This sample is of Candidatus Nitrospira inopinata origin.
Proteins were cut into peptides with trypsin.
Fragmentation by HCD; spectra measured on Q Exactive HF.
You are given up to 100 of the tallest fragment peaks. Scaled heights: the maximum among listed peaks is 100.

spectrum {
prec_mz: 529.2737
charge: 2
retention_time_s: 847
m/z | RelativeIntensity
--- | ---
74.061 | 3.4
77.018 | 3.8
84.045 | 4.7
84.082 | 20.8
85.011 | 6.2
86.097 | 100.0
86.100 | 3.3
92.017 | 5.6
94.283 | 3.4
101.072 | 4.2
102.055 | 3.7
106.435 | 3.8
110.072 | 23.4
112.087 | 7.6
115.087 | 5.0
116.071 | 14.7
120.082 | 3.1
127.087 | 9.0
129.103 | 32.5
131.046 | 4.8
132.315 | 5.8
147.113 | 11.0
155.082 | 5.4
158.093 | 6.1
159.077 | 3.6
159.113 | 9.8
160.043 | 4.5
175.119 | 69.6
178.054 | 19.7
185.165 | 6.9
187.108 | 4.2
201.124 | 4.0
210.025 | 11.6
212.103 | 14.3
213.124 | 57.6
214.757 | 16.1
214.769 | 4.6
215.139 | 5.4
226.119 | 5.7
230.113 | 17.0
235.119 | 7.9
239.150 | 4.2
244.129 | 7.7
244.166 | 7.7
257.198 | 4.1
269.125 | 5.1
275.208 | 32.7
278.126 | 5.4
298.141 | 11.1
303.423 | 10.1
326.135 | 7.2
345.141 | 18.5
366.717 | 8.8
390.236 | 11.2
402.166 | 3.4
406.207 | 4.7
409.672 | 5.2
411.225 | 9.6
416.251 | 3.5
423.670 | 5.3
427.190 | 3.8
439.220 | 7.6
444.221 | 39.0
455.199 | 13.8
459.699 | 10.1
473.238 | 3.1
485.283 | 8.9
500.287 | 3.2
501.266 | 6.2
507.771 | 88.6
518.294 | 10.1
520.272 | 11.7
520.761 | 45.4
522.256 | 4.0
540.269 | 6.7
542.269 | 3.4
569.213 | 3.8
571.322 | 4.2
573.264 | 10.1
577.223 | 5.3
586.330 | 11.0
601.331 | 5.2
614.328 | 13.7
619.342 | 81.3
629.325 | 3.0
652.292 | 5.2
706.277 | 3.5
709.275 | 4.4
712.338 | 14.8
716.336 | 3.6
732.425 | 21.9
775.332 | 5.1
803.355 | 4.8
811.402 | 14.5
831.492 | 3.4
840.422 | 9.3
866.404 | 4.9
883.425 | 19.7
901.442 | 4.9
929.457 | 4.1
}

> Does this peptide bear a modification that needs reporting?
Yes, it carries carbamylation on the N-terminus.

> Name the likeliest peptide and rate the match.
1. (+43.01)-SVVREPGDR (85%)

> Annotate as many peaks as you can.
imm. E-H2O	84.045
imm. E	102.055
imm. R-NH3	112.087
b1	131.046
y1-NH3	158.093
y1	175.119
b2-H2O	212.103
b2	230.113
y7-NH3(2+)	406.207
y4-NH3	427.190
y4	444.221
b4	485.283
p-H2O(2+)	520.272
p-NH3(2+)	520.761
y5	573.264
a5	586.330
b5	614.328
y6-NH3	712.338
y7-NH3	811.402
b8-NH3	866.404
b8	883.425

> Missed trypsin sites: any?
Missed after R4; count 1.

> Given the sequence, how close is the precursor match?
We calculate m/z 529.2729, so the error is +1.5 ppm.

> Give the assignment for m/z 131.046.
That peak, m/z 131.046, is b1: the first residue (S), charge 1+.

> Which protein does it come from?
Transcription termination/antitermination protein NusA (nusA, A0A0S4KVX4), residues 224 to 232.